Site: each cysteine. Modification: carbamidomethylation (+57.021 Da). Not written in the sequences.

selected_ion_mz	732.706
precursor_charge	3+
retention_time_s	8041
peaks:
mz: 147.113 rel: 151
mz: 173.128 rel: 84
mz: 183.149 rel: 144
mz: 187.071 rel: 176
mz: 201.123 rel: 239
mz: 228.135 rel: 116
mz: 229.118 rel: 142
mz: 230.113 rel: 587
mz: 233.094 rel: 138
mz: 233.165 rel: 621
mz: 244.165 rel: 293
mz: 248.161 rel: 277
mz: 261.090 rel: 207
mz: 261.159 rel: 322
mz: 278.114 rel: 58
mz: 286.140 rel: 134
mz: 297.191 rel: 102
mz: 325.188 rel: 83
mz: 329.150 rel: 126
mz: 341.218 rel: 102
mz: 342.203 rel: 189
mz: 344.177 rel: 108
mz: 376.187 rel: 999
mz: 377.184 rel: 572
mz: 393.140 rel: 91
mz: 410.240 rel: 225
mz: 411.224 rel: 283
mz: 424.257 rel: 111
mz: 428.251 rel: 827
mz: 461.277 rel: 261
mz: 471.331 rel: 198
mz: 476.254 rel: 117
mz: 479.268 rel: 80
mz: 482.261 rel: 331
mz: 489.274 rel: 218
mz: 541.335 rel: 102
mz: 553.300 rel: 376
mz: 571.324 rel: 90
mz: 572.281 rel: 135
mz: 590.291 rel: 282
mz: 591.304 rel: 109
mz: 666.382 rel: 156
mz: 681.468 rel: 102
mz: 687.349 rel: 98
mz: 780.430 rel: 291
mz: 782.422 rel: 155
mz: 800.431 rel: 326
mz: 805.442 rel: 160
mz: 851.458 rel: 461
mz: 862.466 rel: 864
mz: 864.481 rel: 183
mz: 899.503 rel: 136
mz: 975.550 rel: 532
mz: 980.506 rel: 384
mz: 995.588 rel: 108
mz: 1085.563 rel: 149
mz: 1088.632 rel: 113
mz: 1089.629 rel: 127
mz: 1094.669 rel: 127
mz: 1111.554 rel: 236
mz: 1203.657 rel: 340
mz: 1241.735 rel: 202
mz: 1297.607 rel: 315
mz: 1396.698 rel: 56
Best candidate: TQFVGGPIVGEMEANLAAYTK
Match probability: 0.99
Theoretical neutral mass: 2195.0933 Da; Intensity explained: 39%; Bonds covered: 17 of 20; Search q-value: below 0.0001; Precursor neutral mass: 2195.096 Da; Stretches of unproven order: T1-Q2, G10-E11
Assigned peaks: [(147.113, "y1"), (230.113, "b2"), (248.161, "y2"), (286.140, "internal VGE"), (325.188, "y6-NH3++"), (377.184, "b3"), (411.224, "y3"), (476.254, "b4"), (482.261, "y4"), (553.300, "y5"), (572.281, "b6-H2O"), (590.291, "b6"), (666.382, "y6"), (687.349, "b7"), (780.430, "y7"), (782.422, "b8-H2O"), (800.431, "b8"), (851.458, "y8"), (899.503, "b9"), (980.506, "y9"), (1085.563, "b11"), (1111.554, "y10"), (1297.607, "y12"), (1396.698, "y13")]
Apparently also in the isolation window: FLDILGTYIPSPK, 2+, precursor 732.41. Ions: y2 244.165, b2 261.159, b3 376.187, y4 428.251, b4 489.274, y5 541.335, y7 805.442, y8 862.466, y9 975.550, y10 1088.632, y11 1203.657

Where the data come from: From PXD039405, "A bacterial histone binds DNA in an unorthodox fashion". Recorded for this sample: organism: Bdellovibrio bacteriovorus; material: cells; extract: whole cell extract; method: Q Exactive, HCD, 120 min gradient. Cleavage enzyme: trypsin. Ions fragmented via HCD.